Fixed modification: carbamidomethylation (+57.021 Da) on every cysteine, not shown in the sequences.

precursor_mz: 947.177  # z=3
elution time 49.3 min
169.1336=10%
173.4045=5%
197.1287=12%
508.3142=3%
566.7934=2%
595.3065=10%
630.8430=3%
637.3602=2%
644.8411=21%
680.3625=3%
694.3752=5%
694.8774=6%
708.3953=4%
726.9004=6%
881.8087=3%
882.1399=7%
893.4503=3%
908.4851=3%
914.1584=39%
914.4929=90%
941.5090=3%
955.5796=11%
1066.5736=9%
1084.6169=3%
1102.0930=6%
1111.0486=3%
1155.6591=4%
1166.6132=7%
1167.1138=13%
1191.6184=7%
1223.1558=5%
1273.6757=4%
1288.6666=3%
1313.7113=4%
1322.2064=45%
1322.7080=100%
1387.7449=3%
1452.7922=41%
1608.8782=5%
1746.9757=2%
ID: VPPTLEAPAFAHGVPAEAEPLMLIVGGR (0.90)
Modified residues: none | Matched intensity: 91% | Bonds covered: 13 of 27 | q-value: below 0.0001 | Organism: Ferrimicrobium acidiphilum
Peak identities: a2 (169.1336) | b2 (197.1287) | b5 (508.3142) | b6 (637.3602) | b13^2 (644.8411) | b14^2 (694.3752) | b14^2 13C (694.8774) | b7 (708.3953) | y14^2 (726.9004) | y26^3 (881.8087) | y26^3 13C (882.1399) | y27^3 (914.1584) | y27^3 13C (914.4929) | p-NH3^3 (941.5090) | y9 (955.5796) | y21^2 (1066.5736) | y10 (1084.6169) | y22^2 (1102.0930) | y11 (1155.6591) | y23^2 (1166.6132) | y23^2 13C (1167.1138) | y24^2 (1223.1558) | y25^2 (1273.6757) | b13 (1288.6666) | y26^2 (1322.2064) | y26^2 13C (1322.7080) | b14 (1387.7449) | y14 (1452.7922) | y16 (1608.8782)

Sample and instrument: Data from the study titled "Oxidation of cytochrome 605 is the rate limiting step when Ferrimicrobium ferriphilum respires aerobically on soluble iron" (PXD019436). In terms of species, the sample is from Ferrimicrobium acidiphilum DSM 19497. The sample: strain: DSM 19497; material: cells. Cleavage enzyme: trypsin. Instrument: Orbitrap Fusion (fragmentation by HCD).